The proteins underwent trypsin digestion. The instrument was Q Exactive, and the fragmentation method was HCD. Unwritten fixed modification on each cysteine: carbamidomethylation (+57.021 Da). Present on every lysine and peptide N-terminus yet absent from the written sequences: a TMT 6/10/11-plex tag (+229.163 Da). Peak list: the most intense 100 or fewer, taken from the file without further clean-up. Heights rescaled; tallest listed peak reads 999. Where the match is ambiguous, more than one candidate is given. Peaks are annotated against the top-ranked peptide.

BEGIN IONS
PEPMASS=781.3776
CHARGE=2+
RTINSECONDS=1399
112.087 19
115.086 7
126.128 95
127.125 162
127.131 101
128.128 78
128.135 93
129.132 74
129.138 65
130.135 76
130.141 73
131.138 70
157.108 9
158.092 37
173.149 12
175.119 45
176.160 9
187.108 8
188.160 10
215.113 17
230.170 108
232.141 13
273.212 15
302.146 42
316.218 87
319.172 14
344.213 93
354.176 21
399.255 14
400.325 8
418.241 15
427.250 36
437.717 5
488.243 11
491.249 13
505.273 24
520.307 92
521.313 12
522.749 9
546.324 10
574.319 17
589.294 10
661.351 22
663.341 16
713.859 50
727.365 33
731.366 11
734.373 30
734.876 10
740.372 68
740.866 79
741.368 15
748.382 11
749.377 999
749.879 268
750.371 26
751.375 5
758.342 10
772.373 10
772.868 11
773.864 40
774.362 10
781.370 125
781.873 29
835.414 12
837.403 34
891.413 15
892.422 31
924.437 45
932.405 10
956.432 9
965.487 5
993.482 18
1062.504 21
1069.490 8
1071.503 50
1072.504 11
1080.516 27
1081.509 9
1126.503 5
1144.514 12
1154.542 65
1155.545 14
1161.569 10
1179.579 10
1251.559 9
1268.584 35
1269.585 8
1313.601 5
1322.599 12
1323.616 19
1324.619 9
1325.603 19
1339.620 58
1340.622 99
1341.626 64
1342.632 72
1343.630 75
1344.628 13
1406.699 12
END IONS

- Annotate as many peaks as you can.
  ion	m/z
y1 +R	175.119
y2 +G	232.141
y3 +S	319.172
y4 +V	418.241
y5 +S	505.273
y7 +GT	663.341
y9 +SS	837.403
y10 +S	924.437
y11 +F	1071.503
b1 +N	344.213
b2 +M[Oxidation]	491.249
b7	956.432
b9 +TS	1144.514
y1-18	157.108
y1-17	158.092
y2-17	215.113
y3-17	302.146
y5-17	488.243
y6-17	589.294
y12-64	1154.542
b2-64	427.250
b3-64	574.319
b4-64	661.351
b5-64	748.382
b6-64	835.414
b8-64	993.482
b9-64	1080.516
b9-18	1126.503
b10-64	1179.579
a1	316.218
precursor-64(2+)	749.377
precursor-18(2+)	772.373
precursor-17(2+)	772.868
R-17 immonium	112.087
intact tag	230.170
tag reporter	126.128
tag reporter	127.125
tag reporter	127.131
tag reporter	128.128
tag reporter	128.135
tag reporter	129.132
tag reporter	129.138
tag reporter	130.135
tag reporter	130.141
tag reporter	131.138
precursor-64(2+) isotope	749.879
y11 isotope	1072.504
y12-64 isotope	1155.545

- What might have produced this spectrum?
  NM[Oxidation]FSSSGTSVSGR
Confidence in the match: 99%